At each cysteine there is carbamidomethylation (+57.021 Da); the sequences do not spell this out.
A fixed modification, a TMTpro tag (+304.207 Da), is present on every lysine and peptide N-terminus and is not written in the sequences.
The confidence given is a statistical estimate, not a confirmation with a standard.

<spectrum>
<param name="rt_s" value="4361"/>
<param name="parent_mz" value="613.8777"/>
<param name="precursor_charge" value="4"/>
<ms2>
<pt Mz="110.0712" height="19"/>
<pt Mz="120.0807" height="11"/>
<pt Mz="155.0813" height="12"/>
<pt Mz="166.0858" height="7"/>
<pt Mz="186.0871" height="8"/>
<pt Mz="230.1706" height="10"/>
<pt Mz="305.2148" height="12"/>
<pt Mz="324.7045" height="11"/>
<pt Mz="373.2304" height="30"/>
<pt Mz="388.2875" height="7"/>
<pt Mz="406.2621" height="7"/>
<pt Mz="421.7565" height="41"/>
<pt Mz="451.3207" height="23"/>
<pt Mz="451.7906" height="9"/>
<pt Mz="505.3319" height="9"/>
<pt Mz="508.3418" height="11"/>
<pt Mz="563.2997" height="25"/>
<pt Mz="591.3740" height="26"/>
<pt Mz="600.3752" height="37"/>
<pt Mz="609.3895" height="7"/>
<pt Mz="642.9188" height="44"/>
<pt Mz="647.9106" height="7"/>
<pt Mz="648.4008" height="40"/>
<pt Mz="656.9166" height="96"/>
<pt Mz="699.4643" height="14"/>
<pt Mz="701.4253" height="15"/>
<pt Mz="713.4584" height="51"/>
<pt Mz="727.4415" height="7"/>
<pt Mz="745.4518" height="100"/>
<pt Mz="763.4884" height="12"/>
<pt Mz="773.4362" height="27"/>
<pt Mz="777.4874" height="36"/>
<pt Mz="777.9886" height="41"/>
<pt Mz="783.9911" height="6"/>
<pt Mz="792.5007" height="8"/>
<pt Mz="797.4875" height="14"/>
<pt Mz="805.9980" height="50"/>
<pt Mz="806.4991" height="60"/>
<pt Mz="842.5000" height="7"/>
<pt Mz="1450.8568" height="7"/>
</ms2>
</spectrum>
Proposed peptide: TVLQRPLSLIQGPPGT[Dehydrated]GK
Reliability: 85%
Alternatives: anything else (confidence 15%)
Mods: dehydration on T16
Formula: C99[13C]14H192N26[15N]4O29
Monoisotopic mass: 2451.4823 Da
Explained intensity: 77%
Observed mass: 2451.482 Da
Residues the ladder does not order: L3-R5, L7-S8
Matched peaks: 155.0813 [int. GP] | 186.0871 [int. QG] | 305.2148 [intact tag] | 324.7045 [y4^2] | 373.2304 [y5^2] | 406.2621 [b1] | 421.7565 [y6^2] | 451.3207 [y1] | 451.7906 [b5^2] | 505.3319 [b2] | 508.3418 [y2] | 591.3740 [y3] | 600.3752 [b8^2] | 647.9106 [b9-18^2] | 648.4008 [y4] | 656.9166 [b9^2] | 713.4584 [b10^2] | 727.4415 [y12^2] | 745.4518 [y5] | 777.4874 [b11^2] | 777.9886 [b11^2 13C] | 797.4875 [b12-17^2] | 805.9980 [b12^2] | 806.4991 [b12^2 13C] | 842.5000 [y6]

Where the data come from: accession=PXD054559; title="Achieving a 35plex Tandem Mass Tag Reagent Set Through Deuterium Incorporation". Sample from Homo sapiens. Sample details: material: cells. Protease used: trypsin. Frag. method: HCD.